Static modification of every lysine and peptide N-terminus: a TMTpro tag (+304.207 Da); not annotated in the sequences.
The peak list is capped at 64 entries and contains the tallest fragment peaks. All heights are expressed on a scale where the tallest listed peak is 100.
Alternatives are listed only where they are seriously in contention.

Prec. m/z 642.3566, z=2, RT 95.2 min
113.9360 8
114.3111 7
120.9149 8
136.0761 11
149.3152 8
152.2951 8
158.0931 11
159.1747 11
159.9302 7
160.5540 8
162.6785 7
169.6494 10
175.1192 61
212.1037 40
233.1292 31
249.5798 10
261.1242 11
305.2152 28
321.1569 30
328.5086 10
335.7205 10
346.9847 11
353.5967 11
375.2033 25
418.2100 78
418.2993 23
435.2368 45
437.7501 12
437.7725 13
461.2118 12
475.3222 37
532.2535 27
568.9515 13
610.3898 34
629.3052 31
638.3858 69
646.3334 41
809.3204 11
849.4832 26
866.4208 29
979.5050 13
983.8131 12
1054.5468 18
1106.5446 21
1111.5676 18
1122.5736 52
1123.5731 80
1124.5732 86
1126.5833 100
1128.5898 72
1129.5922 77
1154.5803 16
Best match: LGYPNPYR
ID confidence: 95%
Modifications: only the fixed ones
Theoretical neutral mass: 1282.6995 Da
Intensity explained: 40%
Bonds covered: 5 of 7
Source protein: Ferrochelatase, mitochondrial (Fech, P22315)
Residues: 290-297
Organism: Mus musculus
Measured neutral mass: 1282.699 Da
Order taken from the database: P4-N5, P6-Y7
Peaks accounted for:
113.9360 8 ?
114.3111 7 ?
120.9149 8 ?
136.0761 11 immonium Y
149.3152 8 ?
152.2951 8 ?
158.0931 11 y1-NH3
159.1747 11 ?
159.9302 7 ?
160.5540 8 ?
162.6785 7 ?
169.6494 10 ?
175.1192 61 y1
212.1037 40 ?
233.1292 31 ?
249.5798 10 ?
261.1242 11 ?
305.2152 28 whole tag
321.1569 30 y2-NH3
328.5086 10 ?
335.7205 10 ?
346.9847 11 ?
353.5967 11 ?
375.2033 25 ?
418.2100 78 y3-NH3
418.2993 23 b1
435.2368 45 y3
437.7501 12 ?
437.7725 13 ?
461.2118 12 ?
475.3222 37 b2
532.2535 27 y4-NH3
568.9515 13 ?
610.3898 34 a3
629.3052 31 y5-NH3
638.3858 69 b3
646.3334 41 y5
809.3204 11 ?
849.4832 26 b5
866.4208 29 y7
979.5050 13 ?
983.8131 12 ?
1054.5468 18 ?
1106.5446 21 ?
1111.5676 18 ?
1122.5736 52 ?
1123.5731 80 ?
1124.5732 86 ?
1126.5833 100 ?
1128.5898 72 ?
1129.5922 77 ?
1154.5803 16 ?

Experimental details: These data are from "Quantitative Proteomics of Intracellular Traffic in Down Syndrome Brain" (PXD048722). Organism(s): Mus musculus. Conditions of this sample: strain: Ts65Dn x B6C3F1 offspring; material: cerebral cortex synaptic fraction; extract: Triton-insoluble synaptic fraction. Proteolysis: trypsin. Instrument of acquisition: Orbitrap Fusion.